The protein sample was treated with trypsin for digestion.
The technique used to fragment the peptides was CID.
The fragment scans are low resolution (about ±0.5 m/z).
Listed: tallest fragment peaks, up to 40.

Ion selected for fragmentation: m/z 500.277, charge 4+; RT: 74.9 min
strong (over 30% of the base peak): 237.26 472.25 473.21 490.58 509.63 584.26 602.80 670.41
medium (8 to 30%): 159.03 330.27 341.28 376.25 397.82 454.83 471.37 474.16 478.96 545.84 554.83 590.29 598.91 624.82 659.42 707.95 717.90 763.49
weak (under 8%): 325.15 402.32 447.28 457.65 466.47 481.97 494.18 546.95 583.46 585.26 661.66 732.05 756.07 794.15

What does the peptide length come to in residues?
It contains 14 residues.

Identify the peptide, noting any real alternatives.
{"[TMT6plex]-PGSLPLNAEAC[Carbamidomethyl]WPK[TMT6plex]": "99%"}

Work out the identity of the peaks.
376.25 is y_1, 473.21 is y_2, 237.26 is y_2^2, 330.27 is y_3^2, 602.80 is y_8^2, 707.95 is y_10^2, 471.37 is b_3, 584.26 is b_4, 341.28 is b_5^2, 397.82 is b_6^2, 454.83 is b_7^2, 490.58 is b_8^2, 554.83 is b_9^2, 590.29 is b_10^2, 670.41 is b_11^2, 763.49 is b_12^2, 545.84 is y_7^2 or b_9-H2O^2, 659.42 is y_3 or y_9^2, 159.03 is W immonium, 474.16 is y_2+i, 585.26 is b_4+i

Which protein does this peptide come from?
Hydroxymethylglutaryl-CoA synthase, cytoplasmic (Hmgcs1, Q8JZK9), residues 2 to 15.